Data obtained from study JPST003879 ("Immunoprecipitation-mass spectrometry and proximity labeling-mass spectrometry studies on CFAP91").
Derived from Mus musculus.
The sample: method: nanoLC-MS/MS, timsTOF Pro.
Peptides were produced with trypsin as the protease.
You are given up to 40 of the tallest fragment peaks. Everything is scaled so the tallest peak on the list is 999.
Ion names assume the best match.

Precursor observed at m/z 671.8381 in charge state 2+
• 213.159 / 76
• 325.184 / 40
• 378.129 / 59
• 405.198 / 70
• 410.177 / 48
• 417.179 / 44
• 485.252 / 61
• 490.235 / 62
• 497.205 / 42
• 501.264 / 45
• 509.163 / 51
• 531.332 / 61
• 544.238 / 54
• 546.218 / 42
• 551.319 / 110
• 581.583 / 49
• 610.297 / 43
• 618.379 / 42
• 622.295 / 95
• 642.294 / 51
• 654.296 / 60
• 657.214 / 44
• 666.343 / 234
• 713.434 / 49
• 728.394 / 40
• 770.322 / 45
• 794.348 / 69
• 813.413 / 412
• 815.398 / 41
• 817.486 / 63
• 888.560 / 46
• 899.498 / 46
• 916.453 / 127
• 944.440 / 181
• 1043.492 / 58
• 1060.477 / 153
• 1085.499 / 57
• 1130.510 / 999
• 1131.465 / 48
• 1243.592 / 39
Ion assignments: y5 (666.34), y6 +F (813.41), y7 +M (944.44), y9 +AD (1130.51), y10 +L (1243.59), y10++ (622.30), b2 +VL (213.16)
Sequence: VLADMFD(+57.02)FLSK
Confidence: 35%
Not ruled out: VLADMFDFLSK(+57.02) 15%; none of these 50%